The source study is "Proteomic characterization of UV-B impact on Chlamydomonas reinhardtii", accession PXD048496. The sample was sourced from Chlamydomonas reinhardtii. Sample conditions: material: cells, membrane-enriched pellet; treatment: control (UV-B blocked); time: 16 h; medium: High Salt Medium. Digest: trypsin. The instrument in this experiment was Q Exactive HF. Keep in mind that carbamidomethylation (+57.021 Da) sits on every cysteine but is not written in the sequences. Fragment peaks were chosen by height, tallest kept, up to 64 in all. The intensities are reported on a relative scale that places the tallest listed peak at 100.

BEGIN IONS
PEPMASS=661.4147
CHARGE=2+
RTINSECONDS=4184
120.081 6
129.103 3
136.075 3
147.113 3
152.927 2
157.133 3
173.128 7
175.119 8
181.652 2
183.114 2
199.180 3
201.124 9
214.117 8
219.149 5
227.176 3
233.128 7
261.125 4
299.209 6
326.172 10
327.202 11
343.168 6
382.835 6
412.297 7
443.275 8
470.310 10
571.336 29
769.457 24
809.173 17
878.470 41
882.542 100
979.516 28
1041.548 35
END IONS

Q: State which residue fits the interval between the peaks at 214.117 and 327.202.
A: The interval measures 113.085 and matches leucine or isoleucine (L/I), residue mass 113.084.

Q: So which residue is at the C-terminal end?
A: Arginine (R)

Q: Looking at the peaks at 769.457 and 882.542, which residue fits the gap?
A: The gap equals 113.085 and corresponds to leucine or isoleucine (L/I), which has a residue mass of 113.084.

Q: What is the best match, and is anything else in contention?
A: AAALILEAVPVVR
Probability: 0.99

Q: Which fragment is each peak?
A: 175.119 -> y1, 470.310 -> y4, 769.457 -> y7, 882.542 -> y8, 214.117 -> b3, 327.202 -> b4, 299.209 -> a4

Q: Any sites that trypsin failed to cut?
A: No.

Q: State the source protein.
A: Uncharacterized protein (CHLRE_08g358751v5, A0A2K3DGB3), residues 362 to 374.

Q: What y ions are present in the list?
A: y1, y4, y7 and y8.

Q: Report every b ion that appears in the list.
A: b3 and b4.